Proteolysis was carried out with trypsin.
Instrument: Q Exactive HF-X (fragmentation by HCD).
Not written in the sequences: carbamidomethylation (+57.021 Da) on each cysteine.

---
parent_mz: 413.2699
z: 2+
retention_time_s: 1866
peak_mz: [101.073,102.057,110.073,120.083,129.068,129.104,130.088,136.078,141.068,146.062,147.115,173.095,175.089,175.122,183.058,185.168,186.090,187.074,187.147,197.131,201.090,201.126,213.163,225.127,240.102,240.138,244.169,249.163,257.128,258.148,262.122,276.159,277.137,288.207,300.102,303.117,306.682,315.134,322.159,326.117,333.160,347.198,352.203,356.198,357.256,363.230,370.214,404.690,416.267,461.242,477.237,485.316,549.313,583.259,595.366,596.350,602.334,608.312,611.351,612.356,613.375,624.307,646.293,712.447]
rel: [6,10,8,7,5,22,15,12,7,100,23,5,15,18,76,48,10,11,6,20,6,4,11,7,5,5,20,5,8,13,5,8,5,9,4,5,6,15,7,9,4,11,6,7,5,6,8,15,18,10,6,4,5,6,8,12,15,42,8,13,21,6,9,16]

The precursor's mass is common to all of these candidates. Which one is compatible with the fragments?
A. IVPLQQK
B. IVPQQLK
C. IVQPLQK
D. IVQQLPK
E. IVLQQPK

IVQQLPK, labeled D.

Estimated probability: 99%
Interpreted peaks:
185.168 → a2
147.115 → y1
129.104 → y1-H2O
613.375 → y5
244.169 → y2
712.447 → y6
130.088 → y1-NH3
596.350 → y5-NH3
213.163 → b2
370.214 → int(QQL)
356.198 → int(VQQ)
101.073 → Q immonium
357.256 → y3
485.316 → y4